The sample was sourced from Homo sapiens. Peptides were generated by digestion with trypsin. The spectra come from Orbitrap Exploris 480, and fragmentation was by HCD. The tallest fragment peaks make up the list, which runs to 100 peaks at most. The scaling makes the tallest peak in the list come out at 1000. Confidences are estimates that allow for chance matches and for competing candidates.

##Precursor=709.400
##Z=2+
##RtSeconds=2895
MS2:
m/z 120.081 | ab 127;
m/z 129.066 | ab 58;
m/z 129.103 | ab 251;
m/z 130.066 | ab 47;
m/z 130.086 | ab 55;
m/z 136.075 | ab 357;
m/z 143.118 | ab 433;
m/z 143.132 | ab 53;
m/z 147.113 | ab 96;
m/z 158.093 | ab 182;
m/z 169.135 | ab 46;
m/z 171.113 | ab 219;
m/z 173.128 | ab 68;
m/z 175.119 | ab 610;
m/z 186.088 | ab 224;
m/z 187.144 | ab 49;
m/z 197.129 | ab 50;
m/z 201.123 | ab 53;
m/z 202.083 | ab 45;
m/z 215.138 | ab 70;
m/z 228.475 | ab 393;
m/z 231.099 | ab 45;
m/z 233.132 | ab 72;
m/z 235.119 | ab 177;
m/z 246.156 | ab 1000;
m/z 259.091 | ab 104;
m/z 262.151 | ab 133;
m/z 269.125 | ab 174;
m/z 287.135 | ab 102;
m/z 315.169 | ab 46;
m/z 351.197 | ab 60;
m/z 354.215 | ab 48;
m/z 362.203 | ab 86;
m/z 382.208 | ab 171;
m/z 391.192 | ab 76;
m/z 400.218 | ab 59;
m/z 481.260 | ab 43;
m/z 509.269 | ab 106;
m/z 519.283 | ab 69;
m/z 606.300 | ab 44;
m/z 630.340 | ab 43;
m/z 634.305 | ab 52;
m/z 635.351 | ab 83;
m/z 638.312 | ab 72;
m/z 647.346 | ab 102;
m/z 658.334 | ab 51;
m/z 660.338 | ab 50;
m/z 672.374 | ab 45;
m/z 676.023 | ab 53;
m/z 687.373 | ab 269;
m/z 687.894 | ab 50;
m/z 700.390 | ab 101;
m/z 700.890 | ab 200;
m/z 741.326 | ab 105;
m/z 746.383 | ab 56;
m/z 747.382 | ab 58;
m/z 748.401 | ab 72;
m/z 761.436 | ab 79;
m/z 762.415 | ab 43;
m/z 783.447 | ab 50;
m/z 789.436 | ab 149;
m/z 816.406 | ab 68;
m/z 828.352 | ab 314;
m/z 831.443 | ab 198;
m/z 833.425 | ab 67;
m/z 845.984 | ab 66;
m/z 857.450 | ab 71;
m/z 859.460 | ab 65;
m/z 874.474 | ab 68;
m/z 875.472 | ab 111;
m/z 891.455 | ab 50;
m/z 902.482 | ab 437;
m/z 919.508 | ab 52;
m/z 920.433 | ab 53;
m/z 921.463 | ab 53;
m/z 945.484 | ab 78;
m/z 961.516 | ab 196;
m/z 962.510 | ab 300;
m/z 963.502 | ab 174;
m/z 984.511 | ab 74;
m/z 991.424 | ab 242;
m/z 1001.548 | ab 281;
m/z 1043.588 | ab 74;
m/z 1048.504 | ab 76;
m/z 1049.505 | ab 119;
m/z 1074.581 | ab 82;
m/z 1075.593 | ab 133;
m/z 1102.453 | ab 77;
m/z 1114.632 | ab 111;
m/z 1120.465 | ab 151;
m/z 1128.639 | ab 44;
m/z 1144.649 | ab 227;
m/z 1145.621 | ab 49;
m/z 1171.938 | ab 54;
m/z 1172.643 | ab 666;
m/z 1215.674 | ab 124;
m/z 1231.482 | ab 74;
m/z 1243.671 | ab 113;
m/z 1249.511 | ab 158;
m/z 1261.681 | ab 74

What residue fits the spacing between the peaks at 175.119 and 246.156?
The peaks are 71.037 apart, matching alanine (A) with residue mass 71.037.

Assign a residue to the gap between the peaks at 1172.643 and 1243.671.
A residue mass of 71.037, that of alanine (A), matches the observed gap of 71.028.

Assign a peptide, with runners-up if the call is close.
1) NATLVAGRFIEAR, probability 99%

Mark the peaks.
175.119 [y1] | 246.156 [y2] | 635.351 [y5] | 919.508 [y8] | 186.088 [b2] | 287.135 [b3] | 400.218 [b4] | 783.447 [b8] | 1172.643 [b11] | 1243.671 [b12] | 831.443 [y7-NH3] | 902.482 [y8-NH3] | 1001.548 [y9-NH3] | 1114.632 [y10-NH3] | 1215.674 [y11-NH3] | 269.125 [b3-H2O] | 382.208 [b4-H2O] | 158.093 [a2] | 1144.649 [a11] | 700.390 [p-H2O 2+] | 700.890 [p-NH3 2+] | 120.081 [immonium F]
Further peaks fit a co-eluting peptide: M(+15.99)RIESLSSQLSNLQKESR [z=3] - 262.151 [y2] | 391.192 [y3] | 647.346 [y5] | 746.383 [b6] | 874.474 [y7] | 1048.504 [b9]